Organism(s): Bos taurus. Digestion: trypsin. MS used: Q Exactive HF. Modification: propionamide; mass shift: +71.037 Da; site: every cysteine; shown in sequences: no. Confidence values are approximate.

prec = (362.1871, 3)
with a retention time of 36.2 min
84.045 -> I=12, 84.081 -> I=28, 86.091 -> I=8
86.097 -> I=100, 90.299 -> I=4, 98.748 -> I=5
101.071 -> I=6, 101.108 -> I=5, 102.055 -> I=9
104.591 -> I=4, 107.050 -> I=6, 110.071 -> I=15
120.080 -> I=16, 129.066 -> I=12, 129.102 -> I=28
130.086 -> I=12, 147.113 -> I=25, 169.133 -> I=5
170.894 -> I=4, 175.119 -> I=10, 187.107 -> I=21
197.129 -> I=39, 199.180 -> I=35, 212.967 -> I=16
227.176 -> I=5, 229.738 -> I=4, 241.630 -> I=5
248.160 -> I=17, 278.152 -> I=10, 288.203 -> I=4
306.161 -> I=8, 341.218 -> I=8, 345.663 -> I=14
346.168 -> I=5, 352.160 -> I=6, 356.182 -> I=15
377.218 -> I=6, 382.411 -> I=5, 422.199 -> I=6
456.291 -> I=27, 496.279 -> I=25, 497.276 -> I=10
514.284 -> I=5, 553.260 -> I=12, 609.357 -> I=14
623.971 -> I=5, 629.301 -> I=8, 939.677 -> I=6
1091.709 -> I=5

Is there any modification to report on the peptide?
No, there is none to report.

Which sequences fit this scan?
QIDVDHVMK [secure]

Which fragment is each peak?
84.05 -> immonium Q-NH3 | 84.08 -> immonium K-NH3 | 86.10 -> immonium L/I | 101.07 -> a1 | 101.11 -> immonium K | 110.07 -> immonium H | 129.10 -> y1-H2O | 130.09 -> y1-NH3 | 147.11 -> y1 | 278.15 -> y2 | 345.66 -> b6-H2O 2+ | 352.16 -> internal-VDH | 356.18 -> precursor-H2O 3+ | 377.22 -> y3 | 422.20 -> y7 2+ | 514.28 -> y4 | 553.26 -> b5-H2O | 629.30 -> y5

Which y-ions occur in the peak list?
y1, y2, y3, y4, y5 and y7.

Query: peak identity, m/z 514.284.
m/z 514.284 represents y4, namely the last 4 residues (HVMK), charge 1+.

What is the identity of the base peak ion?
What appears at m/z 86.097 is immonium L/I, namely the immonium ion of leucine or isoleucine.